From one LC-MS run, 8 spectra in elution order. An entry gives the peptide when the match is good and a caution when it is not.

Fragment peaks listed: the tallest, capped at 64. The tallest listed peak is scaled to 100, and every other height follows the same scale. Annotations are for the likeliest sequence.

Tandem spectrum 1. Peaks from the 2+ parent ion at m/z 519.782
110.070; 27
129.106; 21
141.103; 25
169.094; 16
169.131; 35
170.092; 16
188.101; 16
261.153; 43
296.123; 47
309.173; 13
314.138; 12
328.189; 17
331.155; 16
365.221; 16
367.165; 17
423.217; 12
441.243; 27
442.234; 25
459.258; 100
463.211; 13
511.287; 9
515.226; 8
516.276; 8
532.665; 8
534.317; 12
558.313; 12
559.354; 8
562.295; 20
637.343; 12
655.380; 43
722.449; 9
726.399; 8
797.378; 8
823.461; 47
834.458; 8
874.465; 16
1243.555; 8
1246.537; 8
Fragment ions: 261.15 = y2, 459.26 = y4, 558.31 = y5, 655.38 = y6, 328.19 = y6²⁺, 726.40 = y7, 823.46 = y8, 441.24 = y4-H2O, 442.23 = y4-NH3, 296.12 = b3-NH3, 367.17 = b4-NH3, 562.30 = b6-H2O, 188.10 = a2, 141.10 = internal PA-CO, 169.09 = internal PA
Best match: QSPAPVPTNK
Match confidence: moderate, 80%
Runners-up: anything else [very low, 20%]

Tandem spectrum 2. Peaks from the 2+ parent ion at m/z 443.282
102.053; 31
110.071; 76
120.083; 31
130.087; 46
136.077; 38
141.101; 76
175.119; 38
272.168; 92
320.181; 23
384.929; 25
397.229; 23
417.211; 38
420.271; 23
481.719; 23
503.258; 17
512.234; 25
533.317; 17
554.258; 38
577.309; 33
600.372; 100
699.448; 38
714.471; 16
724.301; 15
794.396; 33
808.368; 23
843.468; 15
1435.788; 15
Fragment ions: no assignments
Best match: no peptide assigned

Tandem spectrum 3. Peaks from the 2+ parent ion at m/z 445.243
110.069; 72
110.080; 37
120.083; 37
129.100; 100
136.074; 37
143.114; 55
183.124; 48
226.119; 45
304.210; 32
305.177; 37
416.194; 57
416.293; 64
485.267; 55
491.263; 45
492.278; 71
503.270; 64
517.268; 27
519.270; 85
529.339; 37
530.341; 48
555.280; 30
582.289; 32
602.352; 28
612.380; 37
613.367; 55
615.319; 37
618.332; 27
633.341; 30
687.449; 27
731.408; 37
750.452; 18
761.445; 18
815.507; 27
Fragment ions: no assignments
Best match: unknown

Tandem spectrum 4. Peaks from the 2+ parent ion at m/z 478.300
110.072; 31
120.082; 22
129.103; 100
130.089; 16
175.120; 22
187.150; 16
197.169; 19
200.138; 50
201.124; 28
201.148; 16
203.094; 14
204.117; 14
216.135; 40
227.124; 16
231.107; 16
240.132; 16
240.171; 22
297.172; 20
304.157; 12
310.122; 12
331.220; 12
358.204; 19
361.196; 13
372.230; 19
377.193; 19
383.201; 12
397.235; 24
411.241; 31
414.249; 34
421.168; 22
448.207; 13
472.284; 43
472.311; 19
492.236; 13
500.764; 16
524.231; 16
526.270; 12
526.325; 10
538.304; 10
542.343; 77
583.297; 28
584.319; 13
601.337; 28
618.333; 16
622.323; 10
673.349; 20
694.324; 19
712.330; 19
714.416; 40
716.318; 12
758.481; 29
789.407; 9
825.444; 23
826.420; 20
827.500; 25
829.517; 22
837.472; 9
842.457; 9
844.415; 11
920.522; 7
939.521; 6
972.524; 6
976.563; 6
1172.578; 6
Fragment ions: 175.12 = y1, 304.16 = y2, 601.34 = y5, 714.42 = y6, 827.50 = y7, 414.25 = y7²⁺, 383.20 = y3-H2O
Best match: KILLSPER
Match confidence: moderate, 75%
Runners-up: anything else [very low, 25%]

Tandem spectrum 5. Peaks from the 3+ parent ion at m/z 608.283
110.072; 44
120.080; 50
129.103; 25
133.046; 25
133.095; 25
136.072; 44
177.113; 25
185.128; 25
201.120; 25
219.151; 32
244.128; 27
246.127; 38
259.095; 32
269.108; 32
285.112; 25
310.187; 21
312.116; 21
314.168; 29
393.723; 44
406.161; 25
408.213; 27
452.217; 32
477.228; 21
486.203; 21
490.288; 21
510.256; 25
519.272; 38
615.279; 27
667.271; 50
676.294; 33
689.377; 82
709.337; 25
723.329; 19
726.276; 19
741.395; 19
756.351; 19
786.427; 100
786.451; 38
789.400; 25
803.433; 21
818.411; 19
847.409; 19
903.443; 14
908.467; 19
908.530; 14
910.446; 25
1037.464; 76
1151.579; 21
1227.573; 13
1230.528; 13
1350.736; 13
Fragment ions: 519.27 = y4, 689.38 = y6, 786.43 = y7, 393.72 = y7²⁺, 709.34 = y12²⁺, 269.11 = b2, 406.16 = b3, 110.07 = Imm-H
Best match: MHHTC(+57.02)PC(+57.02)LPGLAC(+57.02)LR
Match confidence: high, 90%
Chemical formula: C75H123N25O20S4
Bond coverage: 5 of 14
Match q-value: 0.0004

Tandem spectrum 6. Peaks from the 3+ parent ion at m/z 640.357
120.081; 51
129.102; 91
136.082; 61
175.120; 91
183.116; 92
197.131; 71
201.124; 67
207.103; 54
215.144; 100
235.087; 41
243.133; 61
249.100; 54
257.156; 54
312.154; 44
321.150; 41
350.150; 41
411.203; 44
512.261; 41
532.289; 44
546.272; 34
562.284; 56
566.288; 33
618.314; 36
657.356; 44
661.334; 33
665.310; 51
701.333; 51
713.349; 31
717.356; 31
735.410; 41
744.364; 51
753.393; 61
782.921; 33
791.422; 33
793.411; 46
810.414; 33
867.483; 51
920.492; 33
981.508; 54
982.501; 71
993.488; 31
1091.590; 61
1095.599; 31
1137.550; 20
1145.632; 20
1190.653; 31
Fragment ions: no assignments
Best match: no confident match

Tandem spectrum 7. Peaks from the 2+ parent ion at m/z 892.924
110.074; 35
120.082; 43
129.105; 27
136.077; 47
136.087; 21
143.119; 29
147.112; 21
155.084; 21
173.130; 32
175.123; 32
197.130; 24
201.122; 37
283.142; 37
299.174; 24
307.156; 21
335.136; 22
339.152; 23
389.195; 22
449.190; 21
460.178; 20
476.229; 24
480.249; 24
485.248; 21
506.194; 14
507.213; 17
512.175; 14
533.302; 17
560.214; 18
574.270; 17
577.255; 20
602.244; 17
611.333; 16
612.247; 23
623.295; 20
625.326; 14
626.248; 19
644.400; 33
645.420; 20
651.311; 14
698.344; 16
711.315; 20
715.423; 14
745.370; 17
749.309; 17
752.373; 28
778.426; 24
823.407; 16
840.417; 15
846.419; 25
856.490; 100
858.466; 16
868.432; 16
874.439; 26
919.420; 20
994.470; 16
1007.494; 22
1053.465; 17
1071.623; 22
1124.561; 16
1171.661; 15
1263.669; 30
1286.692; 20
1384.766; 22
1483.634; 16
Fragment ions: no assignments
Best match: no reliable match

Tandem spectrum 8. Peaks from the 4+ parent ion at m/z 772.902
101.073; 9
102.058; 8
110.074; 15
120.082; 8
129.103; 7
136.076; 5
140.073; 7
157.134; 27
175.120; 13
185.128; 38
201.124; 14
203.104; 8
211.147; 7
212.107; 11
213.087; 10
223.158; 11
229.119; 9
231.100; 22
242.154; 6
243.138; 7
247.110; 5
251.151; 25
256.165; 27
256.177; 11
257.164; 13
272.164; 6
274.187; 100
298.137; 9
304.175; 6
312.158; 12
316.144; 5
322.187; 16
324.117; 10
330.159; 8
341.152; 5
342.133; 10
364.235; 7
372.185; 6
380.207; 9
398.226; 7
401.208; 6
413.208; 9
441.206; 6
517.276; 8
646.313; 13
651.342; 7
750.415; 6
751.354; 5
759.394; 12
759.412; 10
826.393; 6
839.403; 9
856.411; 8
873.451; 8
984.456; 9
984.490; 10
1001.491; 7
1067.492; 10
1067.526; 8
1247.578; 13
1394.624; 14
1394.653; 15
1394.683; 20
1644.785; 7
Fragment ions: no assignments
Best match: no peptide assigned

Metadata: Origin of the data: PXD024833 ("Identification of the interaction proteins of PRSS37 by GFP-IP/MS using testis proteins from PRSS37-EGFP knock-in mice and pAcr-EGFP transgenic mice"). Sample source (organism): Mus musculus. Testis lysates immunoprecipitated with anti-GFP mAb magnetic beads; SDS elution, TCA precipitation, reduction/alkylation, trypsin digestion; nanoLC C18 90 min gradient on TripleTOF 5600, IDA mode. Experimental condition: material: testis; genotype: pAcr-EGFP transgenic; extract: anti-GFP immunoprecipitation. The digesting enzyme was trypsin. The instrument used was TripleTOF 5600.